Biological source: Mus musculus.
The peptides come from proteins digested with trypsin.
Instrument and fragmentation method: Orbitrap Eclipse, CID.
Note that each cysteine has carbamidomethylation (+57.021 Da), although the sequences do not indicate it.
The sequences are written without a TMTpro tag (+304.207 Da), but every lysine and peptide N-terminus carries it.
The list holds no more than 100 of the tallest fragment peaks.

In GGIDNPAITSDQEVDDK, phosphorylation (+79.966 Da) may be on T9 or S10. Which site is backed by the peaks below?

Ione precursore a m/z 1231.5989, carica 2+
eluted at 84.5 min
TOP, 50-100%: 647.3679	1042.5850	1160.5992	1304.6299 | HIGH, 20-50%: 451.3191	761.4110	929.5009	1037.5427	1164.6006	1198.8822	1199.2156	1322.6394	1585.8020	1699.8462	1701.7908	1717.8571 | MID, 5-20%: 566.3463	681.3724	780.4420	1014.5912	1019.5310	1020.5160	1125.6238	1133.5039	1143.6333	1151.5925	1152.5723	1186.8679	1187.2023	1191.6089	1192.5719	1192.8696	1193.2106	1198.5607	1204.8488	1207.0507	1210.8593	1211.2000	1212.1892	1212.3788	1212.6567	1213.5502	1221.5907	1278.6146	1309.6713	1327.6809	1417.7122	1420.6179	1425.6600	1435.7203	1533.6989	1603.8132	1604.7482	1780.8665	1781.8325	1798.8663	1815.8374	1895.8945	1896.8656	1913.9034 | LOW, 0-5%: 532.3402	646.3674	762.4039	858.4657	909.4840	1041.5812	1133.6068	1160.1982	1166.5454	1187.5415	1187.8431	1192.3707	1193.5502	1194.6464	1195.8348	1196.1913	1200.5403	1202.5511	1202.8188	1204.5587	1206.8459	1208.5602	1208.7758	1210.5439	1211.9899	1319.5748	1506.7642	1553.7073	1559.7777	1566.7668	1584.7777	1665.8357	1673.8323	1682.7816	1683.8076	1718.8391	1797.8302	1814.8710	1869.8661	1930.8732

GGIDNPAITS(ph)DQEVDDK, modified at S10. Agreement with b9 at 1143.6333 and y8 at 1319.5748 is found for S10 but not for T9.

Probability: 99%
Matched peaks:
  451.3191 y1
  532.3402 b3
  566.3463 y2
  647.3679 b4
  681.3724 y3
  761.4110 b5
  780.4420 y4
  858.4657 b6
  909.4840 y5
  929.5009 b7
  1014.5912 a8
  1019.5310 y6-H2O
  1020.5160 y6-NH3
  1037.5427 y6
  1042.5850 b8
  1125.6238 b9-H2O
  1143.6333 b9
  1152.5723 y7
  1212.6567 b10-H3PO4
  1221.5907 y8-H3PO4
  1319.5748 y8
  1322.6394 y9-H3PO4
  1327.6809 b11-H3PO4
  1420.6179 y9
  1425.6600 b11
  1435.7203 y10-H3PO4
  1506.7642 y11-H3PO4
  1533.6989 y10
  1553.7073 b12
  1584.7777 b13-H3PO4
  1603.8132 y12-H3PO4
  1604.7482 y11
  1701.7908 y12
  1717.8571 y13-H3PO4
  1781.8325 b14
  1797.8302 y13-H2O
  1798.8663 b15-H3PO4
  1815.8374 y13
  1896.8656 b15
  1913.9034 b16-H3PO4
  1930.8732 y14